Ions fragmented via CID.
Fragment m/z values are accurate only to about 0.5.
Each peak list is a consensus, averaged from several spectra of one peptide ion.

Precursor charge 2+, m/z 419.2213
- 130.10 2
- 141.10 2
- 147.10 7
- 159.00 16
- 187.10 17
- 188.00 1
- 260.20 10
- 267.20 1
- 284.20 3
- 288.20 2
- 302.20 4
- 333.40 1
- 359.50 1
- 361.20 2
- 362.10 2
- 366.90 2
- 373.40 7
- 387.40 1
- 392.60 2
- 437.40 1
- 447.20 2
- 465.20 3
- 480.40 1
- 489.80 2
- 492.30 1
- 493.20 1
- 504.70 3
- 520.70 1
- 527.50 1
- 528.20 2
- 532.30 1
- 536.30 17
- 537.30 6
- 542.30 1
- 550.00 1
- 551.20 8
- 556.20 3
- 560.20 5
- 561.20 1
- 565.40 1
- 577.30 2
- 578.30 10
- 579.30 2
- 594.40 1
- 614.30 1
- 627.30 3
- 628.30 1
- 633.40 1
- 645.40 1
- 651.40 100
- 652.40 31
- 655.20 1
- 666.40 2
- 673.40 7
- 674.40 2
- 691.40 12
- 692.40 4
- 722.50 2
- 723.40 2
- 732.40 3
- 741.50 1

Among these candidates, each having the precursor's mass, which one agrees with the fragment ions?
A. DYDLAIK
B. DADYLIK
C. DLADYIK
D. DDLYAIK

B: DADYLIK.

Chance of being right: 99%
Peaks accounted for: 147.10 (y1) | 260.20 (y2) | 373.40 (y3) | 536.30 (y4) | 651.40 (y5) | 187.10 (b2) | 302.20 (b3) | 465.20 (b4) | 578.30 (b5) | 691.40 (b6) | 284.20 (b3-18) | 560.20 (b5-18) | 673.40 (b6-18) | 159.00 (a2) | 537.30 (y4 isotope) | 561.20 (b5-18 isotope) | 579.30 (b5 isotope) | 652.40 (y5 isotope) | 674.40 (b6-18 isotope) | 692.40 (b6 isotope)